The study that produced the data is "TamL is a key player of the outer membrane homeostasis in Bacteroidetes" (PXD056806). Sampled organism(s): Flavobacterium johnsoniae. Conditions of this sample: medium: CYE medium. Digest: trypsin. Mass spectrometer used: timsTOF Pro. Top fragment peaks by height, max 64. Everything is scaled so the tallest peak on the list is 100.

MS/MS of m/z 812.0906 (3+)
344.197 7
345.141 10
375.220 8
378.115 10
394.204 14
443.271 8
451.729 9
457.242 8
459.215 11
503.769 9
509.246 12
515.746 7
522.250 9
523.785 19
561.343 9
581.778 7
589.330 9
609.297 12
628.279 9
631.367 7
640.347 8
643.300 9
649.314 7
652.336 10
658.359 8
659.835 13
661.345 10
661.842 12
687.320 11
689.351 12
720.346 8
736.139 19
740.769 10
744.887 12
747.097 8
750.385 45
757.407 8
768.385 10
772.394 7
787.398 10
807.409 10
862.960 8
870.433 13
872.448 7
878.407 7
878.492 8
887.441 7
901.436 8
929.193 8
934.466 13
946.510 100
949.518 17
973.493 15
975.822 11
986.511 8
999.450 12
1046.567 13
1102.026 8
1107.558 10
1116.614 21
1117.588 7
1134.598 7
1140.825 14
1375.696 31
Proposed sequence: TIQVFSEQLSNAGIPVLMMDIK
Assignment confidence: high, 90%
Modified residues: none
Monoisotopic mass: 2433.2648 Da
Precursor error: -6.1 ppm
Explained intensity: 36%
Bonds covered: 7 of 21
Measured neutral mass: 2433.250 Da
Fragment assignments:
344.197 7 VLM internal
345.141 10 SEQ internal
375.220 8 y_3
378.115 10 MMD internal
394.204 14 unknown
443.271 8 unknown
451.729 9 unknown
457.242 8 unknown
459.215 11 unknown
503.769 9 unknown
509.246 12 unknown
515.746 7 unknown
522.250 9 unknown
523.785 19 unknown
561.343 9 unknown
581.778 7 unknown
589.330 9 b_5
609.297 12 unknown
628.279 9 unknown
631.367 7 unknown
640.347 8 unknown
643.300 9 unknown
649.314 7 unknown
652.336 10 unknown
658.359 8 b_6-H2O
659.835 13 unknown
661.345 10 unknown
661.842 12 unknown
687.320 11 PVLMMD internal
689.351 12 unknown
720.346 8 unknown
736.139 19 unknown
740.769 10 unknown
744.887 12 unknown
747.097 8 unknown
750.385 45 y_6
757.407 8 unknown
768.385 10 unknown
772.394 7 unknown
787.398 10 b_7-H2O
807.409 10 unknown
862.960 8 unknown
870.433 13 unknown
872.448 7 unknown
878.407 7 unknown
878.492 8 unknown
887.441 7 unknown
901.436 8 unknown
929.193 8 unknown
934.466 13 unknown
946.510 100 y_8
949.518 17 unknown
973.493 15 unknown
975.822 11 unknown
986.511 8 unknown
999.450 12 unknown
1046.567 13 b_9
1102.026 8 unknown
1107.558 10 unknown
1116.614 21 y_10
1117.588 7 unknown
1134.598 7 unknown
1140.825 14 unknown
1375.696 31 b_13